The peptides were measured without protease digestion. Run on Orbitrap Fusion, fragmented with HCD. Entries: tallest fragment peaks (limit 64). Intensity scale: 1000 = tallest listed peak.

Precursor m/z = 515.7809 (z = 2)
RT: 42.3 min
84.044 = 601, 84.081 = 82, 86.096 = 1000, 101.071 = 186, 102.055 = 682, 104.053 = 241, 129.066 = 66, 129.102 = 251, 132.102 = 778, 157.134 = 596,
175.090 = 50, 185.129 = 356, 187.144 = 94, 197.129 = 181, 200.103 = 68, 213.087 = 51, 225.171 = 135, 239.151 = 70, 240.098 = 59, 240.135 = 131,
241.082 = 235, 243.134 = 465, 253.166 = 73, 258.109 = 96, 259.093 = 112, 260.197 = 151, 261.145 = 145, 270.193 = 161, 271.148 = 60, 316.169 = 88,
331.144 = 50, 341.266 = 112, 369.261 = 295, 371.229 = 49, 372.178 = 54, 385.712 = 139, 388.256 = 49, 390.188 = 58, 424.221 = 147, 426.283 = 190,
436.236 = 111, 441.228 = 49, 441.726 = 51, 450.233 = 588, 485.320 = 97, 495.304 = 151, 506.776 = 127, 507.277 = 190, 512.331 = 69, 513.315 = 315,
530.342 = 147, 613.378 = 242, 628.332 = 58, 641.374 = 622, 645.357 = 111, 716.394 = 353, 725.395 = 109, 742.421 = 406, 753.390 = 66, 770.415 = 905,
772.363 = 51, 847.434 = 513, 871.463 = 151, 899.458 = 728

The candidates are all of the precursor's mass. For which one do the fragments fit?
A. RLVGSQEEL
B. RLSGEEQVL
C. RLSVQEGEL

A: RLVGSQEEL. Matched b and y ions per candidate: 12 for A, 4 for B and 7 for C.

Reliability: 99%
Fragment annotation: Imm-E-18 84.044, Imm-L/I 86.096, Imm-Q 101.071, Imm-E 102.055, y1 132.102, QE-18 internal 240.098, EE-18 internal 241.082, y2-18 243.134, b2-17 253.166, QE internal 258.109, EE internal 259.093, y2 261.145, b2 270.193, a3 341.266, b3 369.261, y3-18 372.178, b7^2 385.712, y3 390.188, b4 426.283, b8-18^2 441.228, b8-18^2 iso1 441.726, b8^2 450.233, a5 485.320, b5-18 495.304, p-18^2 506.776, b5 513.315, a6 613.378, b6 641.374, a7 742.421, b7-17 753.390, b7 770.415, a8 871.463, b8 899.458
Likely co-fragmented peptide: ALMAQEQKL/2 at m/z 516.28, with b2 185.129, y2 260.197, b3 316.169, y3 388.256, y5 645.357, y6 716.394, b7 772.363, y7 847.434